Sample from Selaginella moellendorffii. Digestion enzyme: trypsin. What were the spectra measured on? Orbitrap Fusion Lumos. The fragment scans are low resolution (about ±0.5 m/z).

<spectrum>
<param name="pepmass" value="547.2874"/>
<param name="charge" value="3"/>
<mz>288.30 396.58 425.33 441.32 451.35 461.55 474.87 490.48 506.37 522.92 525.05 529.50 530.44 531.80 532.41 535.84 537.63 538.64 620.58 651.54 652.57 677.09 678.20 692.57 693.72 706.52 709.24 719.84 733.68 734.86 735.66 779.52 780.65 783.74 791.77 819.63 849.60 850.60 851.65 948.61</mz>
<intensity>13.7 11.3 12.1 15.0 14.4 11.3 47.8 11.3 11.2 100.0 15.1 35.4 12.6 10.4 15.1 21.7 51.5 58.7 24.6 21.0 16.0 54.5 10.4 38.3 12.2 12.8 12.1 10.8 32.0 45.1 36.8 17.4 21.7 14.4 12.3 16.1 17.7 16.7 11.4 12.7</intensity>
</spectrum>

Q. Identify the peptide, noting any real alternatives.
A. ERPSSYEVYQLLR
ID confidence: 99%
Competing matches: none in contention

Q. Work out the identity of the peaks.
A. 677.09 [b11(2+)], 474.87 [b8(2+)], 692.57 [y5], 529.50 [y4], 733.68 [b12(2+)], 620.58 [b10(2+) or y10-H2O(2+)], 849.60 [b7], 288.30 [y2], 948.61 [b8], 530.44 [y4 M+1], 791.77 [y6], 693.72 [y5 M+1], 425.33 [b7(2+)], 396.58 [y6(2+)]

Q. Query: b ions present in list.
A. b7, b8, b11 and b12.

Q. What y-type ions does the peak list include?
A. y2, y4, y5 and y6.

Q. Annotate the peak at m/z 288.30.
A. For m/z 288.30, the assignment is y2: the last 2 residues (LR), charge 1+.